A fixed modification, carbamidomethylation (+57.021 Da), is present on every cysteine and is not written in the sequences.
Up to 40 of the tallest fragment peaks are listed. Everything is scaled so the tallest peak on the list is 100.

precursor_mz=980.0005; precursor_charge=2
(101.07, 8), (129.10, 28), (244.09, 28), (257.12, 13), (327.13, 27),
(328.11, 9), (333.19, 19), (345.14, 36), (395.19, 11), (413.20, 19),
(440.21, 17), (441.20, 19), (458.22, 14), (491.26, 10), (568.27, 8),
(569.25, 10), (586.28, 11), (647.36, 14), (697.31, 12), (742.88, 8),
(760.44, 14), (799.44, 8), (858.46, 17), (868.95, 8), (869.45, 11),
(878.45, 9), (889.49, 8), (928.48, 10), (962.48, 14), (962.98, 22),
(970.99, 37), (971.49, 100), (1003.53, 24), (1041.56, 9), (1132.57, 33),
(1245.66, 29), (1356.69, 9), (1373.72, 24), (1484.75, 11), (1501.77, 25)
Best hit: QDTIQQLENELRGTKW, probability 99%
Modifications: none
Cleavages seen: 12 of 15
Protein: Neurofilament medium polypeptide (NEFM, P07197)
Species: Homo sapiens
Residues the ladder does not order: Q1-D2, G13-T14, K15-W16
What each peak is: 333.19 [y2] | 491.26 [y4] | 647.36 [y5] | 760.44 [y6] | 889.49 [y7] | 1003.53 [y8] | 1132.57 [y9] | 1245.66 [y10] | 1373.72 [y11] | 1501.77 [y12] | 858.46 [y14²⁺] | 244.09 [b2] | 345.14 [b3] | 458.22 [b4] | 586.28 [b5] | 1356.69 [y11-NH3] | 1484.75 [y12-NH3] | 742.88 [y12-NH3²⁺] | 327.13 [b3-H2O] | 328.11 [b3-NH3] | 440.21 [b4-H2O] | 441.20 [b4-NH3] | 568.27 [b5-H2O] | 569.25 [b5-NH3] | 697.31 [b6-NH3] | 868.95 [b15-H2O²⁺] | 869.45 [b15-NH3²⁺] | 101.07 [a1] | 970.99 [precursor-H2O²⁺] | 971.49 [precursor-NH3²⁺] | 257.12 [int(QQ)]

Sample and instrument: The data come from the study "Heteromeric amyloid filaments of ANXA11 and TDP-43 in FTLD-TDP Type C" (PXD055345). The sample analysed here came from Homo sapiens. Recorded for this sample: material: prefrontal cortex, sarkosyl-insoluble filament extract; clinical group: FTLD-TDP type C; extract: sarkosyl-insoluble, chymotrypsin digest; fraction: 4. The proteins underwent chymotrypsin digestion. The instrument was Q Exactive Plus, and the fragmentation method was HCD.